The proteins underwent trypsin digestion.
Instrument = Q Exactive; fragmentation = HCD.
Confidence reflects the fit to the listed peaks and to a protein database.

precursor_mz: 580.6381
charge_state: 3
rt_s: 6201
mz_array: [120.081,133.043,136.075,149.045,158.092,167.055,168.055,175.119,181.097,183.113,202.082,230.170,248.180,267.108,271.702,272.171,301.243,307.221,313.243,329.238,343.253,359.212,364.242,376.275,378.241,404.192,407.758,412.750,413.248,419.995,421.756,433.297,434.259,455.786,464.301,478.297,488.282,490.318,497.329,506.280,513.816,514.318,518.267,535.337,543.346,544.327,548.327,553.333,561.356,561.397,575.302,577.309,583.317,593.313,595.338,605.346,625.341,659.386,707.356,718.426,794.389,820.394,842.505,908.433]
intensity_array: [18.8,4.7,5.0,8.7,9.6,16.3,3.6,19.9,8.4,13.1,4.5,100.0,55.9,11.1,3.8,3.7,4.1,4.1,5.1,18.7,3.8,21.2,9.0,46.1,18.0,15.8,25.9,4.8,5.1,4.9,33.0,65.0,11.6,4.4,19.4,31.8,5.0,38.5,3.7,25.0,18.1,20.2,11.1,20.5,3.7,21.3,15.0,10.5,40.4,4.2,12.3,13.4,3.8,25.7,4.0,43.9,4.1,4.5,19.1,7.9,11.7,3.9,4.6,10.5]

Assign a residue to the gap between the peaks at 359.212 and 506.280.
Delta = 147.068; match: phenylalanine (F) (residue mass 147.068).

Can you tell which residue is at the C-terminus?
K (lysine).

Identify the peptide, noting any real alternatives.
(tmt)-EFSNSNNLDNK(tmt)
P(correct): 99%

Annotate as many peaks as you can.
120.081,immonium F
230.170,intact tag
359.212,b1
376.275,y1
490.318,y2
506.280,b2
575.302,b3-H2O
593.313,b3
605.346,y3
707.356,b4
718.426,y4
794.389,b5
908.433,b6

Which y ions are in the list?
y1, y2, y3 and y4.

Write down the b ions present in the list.
b1, b2, b3, b4, b5 and b6.

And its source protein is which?
Zinc finger E-box-binding homeobox 2 (ZEB2, O60315), residues 868 to 878.